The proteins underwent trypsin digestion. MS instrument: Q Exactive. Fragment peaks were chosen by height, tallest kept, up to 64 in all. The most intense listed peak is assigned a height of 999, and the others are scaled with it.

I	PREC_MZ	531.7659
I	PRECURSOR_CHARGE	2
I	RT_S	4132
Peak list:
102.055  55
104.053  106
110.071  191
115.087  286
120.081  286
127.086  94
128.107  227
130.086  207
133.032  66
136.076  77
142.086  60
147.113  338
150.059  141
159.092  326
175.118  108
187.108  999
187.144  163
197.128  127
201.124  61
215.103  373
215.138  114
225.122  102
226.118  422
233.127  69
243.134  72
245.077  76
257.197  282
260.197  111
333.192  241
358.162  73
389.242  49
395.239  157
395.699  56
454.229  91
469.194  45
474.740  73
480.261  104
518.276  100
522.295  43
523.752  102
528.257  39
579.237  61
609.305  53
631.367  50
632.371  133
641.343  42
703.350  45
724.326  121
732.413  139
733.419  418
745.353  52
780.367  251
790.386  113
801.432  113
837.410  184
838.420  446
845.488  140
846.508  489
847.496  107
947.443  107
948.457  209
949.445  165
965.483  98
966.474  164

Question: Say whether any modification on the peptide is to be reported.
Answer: None.

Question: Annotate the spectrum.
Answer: 147.11 y1 +K | 333.19 y2 +W | 480.26 y3 +F | 609.31 y4 +E | 724.33 y5 +D | 837.41 y6 +L | 965.48 y7 +Q | 226.12 b2 +PQ | 454.23 b4 +LD | 130.09 y1-NH3 | 948.46 y7-NH3 | 358.16 int(LDE) | 102.06 E immonium | 120.08 F immonium | 159.09 W immonium

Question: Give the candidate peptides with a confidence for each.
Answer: PQLDEFWK
ID confidence: very high, 99%
Close rivals: n/a

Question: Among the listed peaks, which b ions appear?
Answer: b2 and b4.

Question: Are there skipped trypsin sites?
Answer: It has none.

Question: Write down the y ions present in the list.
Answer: y1, y2, y3, y4, y5, y6 and y7.

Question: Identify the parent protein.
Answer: ATP synthase subunit g (ATPsynGL, Q9VLY0), residues 21 to 28.